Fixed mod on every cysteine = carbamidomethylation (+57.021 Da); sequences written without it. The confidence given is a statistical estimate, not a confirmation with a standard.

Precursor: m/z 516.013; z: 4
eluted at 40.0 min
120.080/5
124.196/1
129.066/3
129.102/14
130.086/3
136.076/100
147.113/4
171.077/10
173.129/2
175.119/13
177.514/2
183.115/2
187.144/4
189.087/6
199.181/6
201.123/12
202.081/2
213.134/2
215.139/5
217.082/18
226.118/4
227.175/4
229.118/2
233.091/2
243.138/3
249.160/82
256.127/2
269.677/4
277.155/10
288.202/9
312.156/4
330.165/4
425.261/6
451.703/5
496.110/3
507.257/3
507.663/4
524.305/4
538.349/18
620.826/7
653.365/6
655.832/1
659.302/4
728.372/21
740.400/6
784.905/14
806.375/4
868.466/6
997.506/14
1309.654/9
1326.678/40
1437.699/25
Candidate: YITDIESNKEQSDLHLR
Probability: 99%
PTMs: none | Chemical formula: C88H141N25O32 | Matched intensity: 81% | Bonds covered: 12 of 16 | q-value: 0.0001 | Order not fixed by the main ion series: Y1-I2, T3-D4, S7-K9
Assigned peaks: 175.119 [y1], 288.202 [y2], 425.261 [y3], 213.134 [y3^2], 538.349 [y4], 269.677 [y4^2], 653.365 [y5], 740.400 [y6], 868.466 [y7], 997.506 [y8], 1326.678 [y11], 728.372 [y12^2], 784.905 [y13^2], 277.155 [b2], 1309.654 [y11-NH3], 1437.699 [y12-H2O], 249.160 [a2], 187.144 [int(IT-CO)], 189.087 [int(TD-CO)], 201.123 [int(DI-CO)], 202.081 [int(SN)], 215.139 [int(IT)], 217.082 [int(TD)], 229.118 [int(DI)], 312.156 [int(ITD-H2O)], 330.165 [int(ITD)], 136.076 [immonium Y]

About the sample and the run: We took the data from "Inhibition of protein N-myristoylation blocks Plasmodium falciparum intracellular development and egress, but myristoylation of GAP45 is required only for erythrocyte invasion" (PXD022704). The material is from Plasmodium falciparum 3D7. Digest: trypsin. The instrument was Q Exactive.